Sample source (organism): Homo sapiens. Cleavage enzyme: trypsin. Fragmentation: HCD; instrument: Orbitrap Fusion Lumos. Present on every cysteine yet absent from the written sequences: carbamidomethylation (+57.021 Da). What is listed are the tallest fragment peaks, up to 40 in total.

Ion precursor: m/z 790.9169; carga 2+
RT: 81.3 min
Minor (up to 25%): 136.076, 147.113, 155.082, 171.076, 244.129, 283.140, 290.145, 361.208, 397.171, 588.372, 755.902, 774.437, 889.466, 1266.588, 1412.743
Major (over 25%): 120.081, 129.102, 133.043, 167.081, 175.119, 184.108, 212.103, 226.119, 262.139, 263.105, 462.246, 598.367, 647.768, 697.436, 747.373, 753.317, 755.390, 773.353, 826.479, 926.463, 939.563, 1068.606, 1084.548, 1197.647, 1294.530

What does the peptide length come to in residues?
16 residues.

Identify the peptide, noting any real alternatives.
1. APGSAEQ(+0.98)LQ(+0.98)VGPVAVR [99%]

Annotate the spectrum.
175.119 -> y1, 598.367 -> y6, 939.563 -> y9, 826.479 -> y8, 226.119 -> b3, 697.436 -> y7, 1197.647 -> y11, 1068.606 -> y10, 1412.743 -> y14

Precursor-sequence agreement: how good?
Theoretical m/z = 790.9176, thus error = -0.8 ppm.

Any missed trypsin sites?
The peptide contains none.